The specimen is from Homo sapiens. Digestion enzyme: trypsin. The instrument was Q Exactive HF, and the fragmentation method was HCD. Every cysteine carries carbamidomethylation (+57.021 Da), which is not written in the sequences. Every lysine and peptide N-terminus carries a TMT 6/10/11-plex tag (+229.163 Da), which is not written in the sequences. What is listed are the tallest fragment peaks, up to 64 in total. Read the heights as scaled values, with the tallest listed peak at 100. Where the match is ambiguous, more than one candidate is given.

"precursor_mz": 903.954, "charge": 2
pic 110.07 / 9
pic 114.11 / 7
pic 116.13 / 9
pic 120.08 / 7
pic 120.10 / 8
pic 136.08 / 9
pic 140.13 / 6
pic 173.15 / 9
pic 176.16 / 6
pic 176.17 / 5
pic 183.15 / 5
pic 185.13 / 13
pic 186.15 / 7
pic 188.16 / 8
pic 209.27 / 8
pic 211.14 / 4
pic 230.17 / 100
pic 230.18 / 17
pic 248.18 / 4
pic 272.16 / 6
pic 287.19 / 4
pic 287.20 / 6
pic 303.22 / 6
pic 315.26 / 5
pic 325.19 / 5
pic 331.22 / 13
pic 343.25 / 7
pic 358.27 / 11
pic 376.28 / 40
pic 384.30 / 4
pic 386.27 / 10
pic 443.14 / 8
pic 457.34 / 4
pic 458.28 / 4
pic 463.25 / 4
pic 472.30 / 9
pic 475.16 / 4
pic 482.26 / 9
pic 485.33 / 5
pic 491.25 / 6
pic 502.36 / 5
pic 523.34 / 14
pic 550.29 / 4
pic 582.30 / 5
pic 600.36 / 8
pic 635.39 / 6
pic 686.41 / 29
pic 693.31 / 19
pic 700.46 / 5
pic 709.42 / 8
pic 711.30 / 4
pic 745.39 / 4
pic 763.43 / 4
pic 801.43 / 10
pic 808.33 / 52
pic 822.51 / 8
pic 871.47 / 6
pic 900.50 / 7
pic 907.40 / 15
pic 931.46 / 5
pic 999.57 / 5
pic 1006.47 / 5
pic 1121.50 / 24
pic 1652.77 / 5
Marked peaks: y1+ +K (376.28), y2+ +F (523.34), y3+ +Y (686.41), y4+ +D (801.43), y5+ +V (900.50), y6+ +V (999.57), b1+ +T (331.22), b2+ +C (491.25), b4+ +SD (693.31), b5+ +D (808.33), b6+ +V (907.40), b7+ +V (1006.47), b8+ +D (1121.50), a1+ (303.22), a2+ (463.25), a3+ (550.29), F immonium (120.08), Y immonium (136.08), tag ion (230.17)
ID: TCSDDVVDYFK
Match confidence: 99%
Modifications: only the fixed ones
Theoretical neutral mass: 1805.8911 Da
Matched intensity: 55%
Bonds covered: 9 of 10
Protein: 28S rRNA (cytosine-C(5))-methyltransferase (NSUN5, Q96P11)
Order not fixed by the main ion series: S3-D4